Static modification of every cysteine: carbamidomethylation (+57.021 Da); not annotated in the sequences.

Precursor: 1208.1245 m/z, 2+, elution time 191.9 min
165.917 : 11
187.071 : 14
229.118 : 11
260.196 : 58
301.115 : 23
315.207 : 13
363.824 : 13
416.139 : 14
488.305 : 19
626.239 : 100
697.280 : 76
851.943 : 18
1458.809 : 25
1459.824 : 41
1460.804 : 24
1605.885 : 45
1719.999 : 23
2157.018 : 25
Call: [Gln->pyro-Glu]-QVGENDAIFGTVTDRELVEVIK, probability 0.90
Monoisotopic mass: 2414.2329 Da; Error: +0.6 ppm; Share of listed intensity explained: 77%; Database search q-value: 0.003; Neutral mass: 2414.234 Da; Order not shown by the fragments: Q1-D6, G10-V18, E19-V20, I21-K22
Assigned peaks: 260.196: y2 +IK, 488.305: y4 +EV, 1458.809: y13, 1605.885: y14 +F, 626.239: b6, 697.280: b7 +A, 187.071: internal GE, 229.118: internal VE, 301.115: internal GEN, 416.139: internal GEND, 1459.824: y13 isotope

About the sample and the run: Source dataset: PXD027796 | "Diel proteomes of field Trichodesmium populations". Experimental condition: organism: Trichodesmium; material: colonies of mixed morphology; setting: open ocean surface, subtropical Atlantic; extract: SDS protein extract, tryptic digest. Proteins were cut into peptides with trypsin. Tandem mass spectra were obtained on Q Exactive HF.